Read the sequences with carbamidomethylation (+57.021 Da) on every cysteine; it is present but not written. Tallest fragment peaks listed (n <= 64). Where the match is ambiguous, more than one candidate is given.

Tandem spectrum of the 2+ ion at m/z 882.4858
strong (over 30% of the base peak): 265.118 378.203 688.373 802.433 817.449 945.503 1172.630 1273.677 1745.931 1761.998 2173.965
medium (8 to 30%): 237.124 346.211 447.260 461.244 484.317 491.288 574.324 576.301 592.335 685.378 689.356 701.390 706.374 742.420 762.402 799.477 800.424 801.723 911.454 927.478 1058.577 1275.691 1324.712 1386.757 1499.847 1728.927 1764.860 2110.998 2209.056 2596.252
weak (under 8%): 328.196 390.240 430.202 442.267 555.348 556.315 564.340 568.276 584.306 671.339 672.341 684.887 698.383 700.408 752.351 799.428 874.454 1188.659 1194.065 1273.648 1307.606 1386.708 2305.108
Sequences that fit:
#1 TYLLTNIQQLETQAK: 0.99
Modifications: none
Mass error: +6.0 ppm
Neutral mass: 1762.957 Da
Peak identities: y_3 = 346.21; y_4 = 447.26; y_5 = 576.30; y_7 = 817.45; y_8 = 945.50; y_9 = 1058.58; y_10 = 1172.63; y_11 = 1273.68; y_12 = 1386.76; y_13 = 1499.85; b_2 = 265.12; b_3 = 378.20; b_4 = 491.29; b_5 = 592.34; b_6 = 706.37; b_10 = 1188.66; y_3-18 = 328.20; y_7-18 = 799.43; y_7-17 = 800.42; y_8-18 = 927.48; y_12-18(2+) = 684.89; y_12-17(2+) = 685.38; b_5-18 = 574.32; b_6-18 = 688.37; b_6-17 = 689.36; b_7-17 = 802.43; a_2 = 237.12; a_5 = 564.34; internal-YLL = 390.24; internal-LLTN = 442.27

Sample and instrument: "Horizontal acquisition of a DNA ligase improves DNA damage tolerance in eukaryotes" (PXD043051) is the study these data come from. Material from Adineta vaga was analysed. Recorded for this sample: material: whole animal soluble protein extract. Digestion enzyme: trypsin. Measurements were performed with timsTOF Pro as the instrument.